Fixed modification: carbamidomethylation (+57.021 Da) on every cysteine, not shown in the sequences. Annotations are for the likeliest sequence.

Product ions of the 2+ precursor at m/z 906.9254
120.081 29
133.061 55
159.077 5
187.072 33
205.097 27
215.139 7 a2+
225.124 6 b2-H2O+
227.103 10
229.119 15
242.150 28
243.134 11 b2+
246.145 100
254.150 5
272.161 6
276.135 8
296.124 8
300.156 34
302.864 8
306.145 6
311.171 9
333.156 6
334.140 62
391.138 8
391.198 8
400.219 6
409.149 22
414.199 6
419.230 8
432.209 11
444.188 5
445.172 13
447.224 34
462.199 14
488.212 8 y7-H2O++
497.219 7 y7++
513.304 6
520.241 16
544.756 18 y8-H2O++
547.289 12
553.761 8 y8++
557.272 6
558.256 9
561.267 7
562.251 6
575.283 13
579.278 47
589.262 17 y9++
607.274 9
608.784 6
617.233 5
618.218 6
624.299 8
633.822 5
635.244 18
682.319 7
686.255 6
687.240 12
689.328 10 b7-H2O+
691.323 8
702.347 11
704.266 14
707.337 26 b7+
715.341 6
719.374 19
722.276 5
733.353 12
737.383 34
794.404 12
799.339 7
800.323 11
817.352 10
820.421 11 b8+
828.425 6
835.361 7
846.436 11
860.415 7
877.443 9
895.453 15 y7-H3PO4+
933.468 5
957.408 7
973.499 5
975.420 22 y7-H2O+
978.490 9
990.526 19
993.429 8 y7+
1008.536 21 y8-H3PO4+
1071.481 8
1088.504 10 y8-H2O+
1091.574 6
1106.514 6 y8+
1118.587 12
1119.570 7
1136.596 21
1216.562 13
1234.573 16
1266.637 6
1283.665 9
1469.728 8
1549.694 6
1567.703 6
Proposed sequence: EINAAHAILS(ph)DS(ph)KKR (0.90)
Modified residues: phosphorylation on S10 and phosphorylation on S12; Formula: C70H123N23O29P2; Precursor mass error: +1.7 ppm; Intensity explained: 15%; Bond coverage: 4 of 14; Precursor neutral mass: 1811.836 Da; Order not shown by the fragments: E1-I2, N3-H6, L9-R15

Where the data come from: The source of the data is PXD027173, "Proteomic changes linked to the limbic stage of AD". Sample origin: Homo sapiens. Sample conditions: material: brain tissue, entorhinal cortex; clinical group: Alzheimer's disease (Braak stage III-IV); extract: Fe(III)-IMAC phosphopeptide enrichment. Digest: trypsin. Mass spectrometer: Q Exactive HF. Fragmentation method: HCD.